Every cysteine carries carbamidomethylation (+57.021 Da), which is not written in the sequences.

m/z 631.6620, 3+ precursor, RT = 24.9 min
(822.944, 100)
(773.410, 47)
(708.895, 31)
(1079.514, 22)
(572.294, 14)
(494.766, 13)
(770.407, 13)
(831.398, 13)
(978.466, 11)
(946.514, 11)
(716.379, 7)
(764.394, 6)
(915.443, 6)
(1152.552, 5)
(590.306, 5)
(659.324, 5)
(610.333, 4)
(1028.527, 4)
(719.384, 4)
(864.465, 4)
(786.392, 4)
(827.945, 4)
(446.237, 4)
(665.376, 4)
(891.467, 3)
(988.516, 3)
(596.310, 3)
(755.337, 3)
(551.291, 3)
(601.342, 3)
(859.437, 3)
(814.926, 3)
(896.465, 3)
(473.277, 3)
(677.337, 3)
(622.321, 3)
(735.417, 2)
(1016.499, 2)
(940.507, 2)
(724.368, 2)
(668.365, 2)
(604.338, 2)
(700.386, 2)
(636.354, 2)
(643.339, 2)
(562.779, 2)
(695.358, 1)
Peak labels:
551.291  y4
622.321  y5
735.417  y6
946.514  y8
665.376  y11^2+
708.895  y12^2+
773.410  y13^2+
822.944  y14^2+
896.465  y15^2+
700.386  y12-NH3^2+
764.394  y13-H2O^2+
864.465  y15-CH4SO^2+
Putative peptide: TM(+15.99)VESNLRPNLAVYNR - 99%
PTMs: oxidation on M2; Intensity explained: 54%; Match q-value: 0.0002

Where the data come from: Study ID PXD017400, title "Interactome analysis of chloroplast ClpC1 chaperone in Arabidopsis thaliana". The sample was taken from Arabidopsis thaliana. Conditions of this sample: material: rosette leaf, StrepTactin affinity eluate. Peptides were generated by digestion with trypsin. Instrument | Q Exactive.